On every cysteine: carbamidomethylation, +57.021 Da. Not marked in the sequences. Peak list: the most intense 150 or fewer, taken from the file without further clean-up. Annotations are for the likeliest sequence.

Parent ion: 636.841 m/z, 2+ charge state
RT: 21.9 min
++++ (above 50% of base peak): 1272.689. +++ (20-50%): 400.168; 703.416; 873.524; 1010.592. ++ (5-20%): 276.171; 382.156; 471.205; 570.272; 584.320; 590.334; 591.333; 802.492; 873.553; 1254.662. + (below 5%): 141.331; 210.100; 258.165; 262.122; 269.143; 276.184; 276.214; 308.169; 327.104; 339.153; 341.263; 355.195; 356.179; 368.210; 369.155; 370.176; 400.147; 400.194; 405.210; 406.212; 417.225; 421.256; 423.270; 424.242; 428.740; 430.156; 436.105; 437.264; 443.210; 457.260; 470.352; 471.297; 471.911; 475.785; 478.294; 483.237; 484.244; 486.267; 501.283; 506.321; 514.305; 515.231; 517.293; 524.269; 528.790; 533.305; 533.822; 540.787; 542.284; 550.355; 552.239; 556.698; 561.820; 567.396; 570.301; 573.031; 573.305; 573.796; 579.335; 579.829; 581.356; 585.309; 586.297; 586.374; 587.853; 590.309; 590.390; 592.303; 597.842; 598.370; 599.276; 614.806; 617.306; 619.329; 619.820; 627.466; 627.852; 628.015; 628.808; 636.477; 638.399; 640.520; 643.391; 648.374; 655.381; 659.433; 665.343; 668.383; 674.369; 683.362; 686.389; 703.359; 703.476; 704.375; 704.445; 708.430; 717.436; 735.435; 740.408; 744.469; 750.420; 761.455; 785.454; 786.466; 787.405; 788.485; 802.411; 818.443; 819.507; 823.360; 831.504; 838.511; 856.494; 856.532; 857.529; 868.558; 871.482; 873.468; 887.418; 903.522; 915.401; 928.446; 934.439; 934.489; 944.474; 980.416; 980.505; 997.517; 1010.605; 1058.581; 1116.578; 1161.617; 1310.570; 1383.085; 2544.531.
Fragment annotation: 276.171 y2, 356.179 int FHA, 382.156 b3-18, 400.168 b3, 405.210 y3, 437.264 y8^2, 443.210 a4, 471.205 b4, 533.305 y4, 540.787 b10-18^2, 570.272 b5, 573.305 y5-17, 579.335 y10^2, 590.334 y5, 591.333 y5 iso1, 627.852 precursor-18^2, 665.343 b6-18, 683.362 b6, 686.389 y6-17, 703.416 y6, 785.454 y7-17, 802.492 y7, 856.494 y8-17, 873.524 y8, 980.505 b9-17, 997.517 b9, 1010.592 y9, 1272.689 precursor
Shortlist:
1. DFHAVIGKETR (99%)
Modifications: none; Calculated mass: 1271.6622 Da; Matched intensity: 70%; Bond coverage: 9 of 10; Measured neutral mass: 1271.667 Da; Order not shown by the fragments: T10-R11

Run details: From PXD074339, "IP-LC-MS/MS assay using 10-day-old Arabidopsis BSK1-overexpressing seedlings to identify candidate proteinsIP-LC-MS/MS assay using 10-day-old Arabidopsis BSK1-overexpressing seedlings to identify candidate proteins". In terms of species, the sample is from Arabidopsis thaliana. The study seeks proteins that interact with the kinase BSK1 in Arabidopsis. Conditions of this sample: material: seedlings; time: 10 days; extract: anti-GFP immunoprecipitation. The proteins were cleaved with trypsin. Fragmentation by CID; spectra measured on timsTOF Pro.